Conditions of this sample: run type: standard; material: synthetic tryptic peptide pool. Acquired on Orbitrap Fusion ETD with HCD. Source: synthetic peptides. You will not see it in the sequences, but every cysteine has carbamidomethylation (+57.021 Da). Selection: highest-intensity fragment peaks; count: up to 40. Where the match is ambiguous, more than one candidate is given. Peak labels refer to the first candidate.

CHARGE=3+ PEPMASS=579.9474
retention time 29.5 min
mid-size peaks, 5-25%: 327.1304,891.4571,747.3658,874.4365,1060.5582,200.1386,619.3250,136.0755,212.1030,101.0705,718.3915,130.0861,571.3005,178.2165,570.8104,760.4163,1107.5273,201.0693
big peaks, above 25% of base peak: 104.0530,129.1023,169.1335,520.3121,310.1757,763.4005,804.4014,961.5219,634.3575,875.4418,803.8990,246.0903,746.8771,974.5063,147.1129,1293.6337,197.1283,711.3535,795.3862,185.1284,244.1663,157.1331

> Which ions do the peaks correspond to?
y1 +K at 147.11 | y2 +Y at 310.18 | y4 +PI at 520.31 | y5 +N at 634.36 | y6 +E at 763.40 | y7 +Q at 891.46 | y9 +DT at 1107.53 | y11++ +KW at 711.35 | y12++ +A at 746.88 | y13++ +N at 803.90 | b2 +MN at 246.09 | y1-H2O at 129.10 | y1-NH3 at 130.09 | y7-NH3 at 874.44 | y8-H2O at 974.51 | y13-NH3++ at 795.39 | internal AK at 200.14 | internal NP at 212.10 | Q immonium at 101.07 | M immonium at 104.05 | Y immonium at 136.08 | y13++ iso1 at 804.40

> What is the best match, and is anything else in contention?
MNAKWDTQENPIYK (0.99)

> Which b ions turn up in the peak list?
b2.